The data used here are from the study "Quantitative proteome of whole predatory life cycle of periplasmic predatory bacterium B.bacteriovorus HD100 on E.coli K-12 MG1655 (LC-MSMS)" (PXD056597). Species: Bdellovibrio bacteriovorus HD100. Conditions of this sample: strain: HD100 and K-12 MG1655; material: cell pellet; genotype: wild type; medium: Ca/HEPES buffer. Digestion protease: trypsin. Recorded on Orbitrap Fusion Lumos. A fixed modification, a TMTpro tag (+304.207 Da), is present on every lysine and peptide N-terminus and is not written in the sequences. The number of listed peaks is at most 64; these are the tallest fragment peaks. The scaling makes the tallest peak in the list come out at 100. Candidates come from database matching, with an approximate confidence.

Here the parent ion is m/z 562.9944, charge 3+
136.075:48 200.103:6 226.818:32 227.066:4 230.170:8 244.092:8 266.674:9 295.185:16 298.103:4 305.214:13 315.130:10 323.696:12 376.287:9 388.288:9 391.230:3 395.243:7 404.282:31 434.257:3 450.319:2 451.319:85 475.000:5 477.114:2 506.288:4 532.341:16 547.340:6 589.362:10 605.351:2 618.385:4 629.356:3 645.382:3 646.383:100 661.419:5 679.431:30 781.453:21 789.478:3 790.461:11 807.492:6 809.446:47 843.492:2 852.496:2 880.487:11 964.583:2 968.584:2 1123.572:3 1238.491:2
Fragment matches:
m/z 451.319: y1 +K
m/z 679.431: y3 +DL
m/z 807.492: y4 +Q
m/z 404.282: b1 +V
m/z 532.341: b2 +Q
m/z 589.362: b3 +G
m/z 646.383: b4 +G
m/z 809.446: b5 +Y
m/z 880.487: b6 +A
m/z 1123.572: b8 +QD
m/z 661.419: y3-H2O
m/z 789.478: y4-H2O
m/z 790.461: y4-NH3
m/z 395.243: y4-H2O++
m/z 629.356: b4-NH3
m/z 376.287: a1
m/z 618.385: a4
m/z 781.453: a5
m/z 200.103: internal-AQ
m/z 244.092: internal-QD
m/z 315.130: internal-AQD
m/z 136.075: imm. Y
m/z 305.214: whole tag
Candidate sequences:
- VQGGYAQDLK [secure, 99%]
Modifications: only the fixed ones | Elemental formula: C63[13C]14H125N15[15N]4O22 | Theoretical neutral mass: 1685.9598 Da | Intensity explained: 78% | Backbone bonds with an ion: 9 of 9 | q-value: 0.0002 | Species: Bdellovibrio bacteriovorus | Observed mass: 1685.961 Da | Order not fixed by the main ion series: none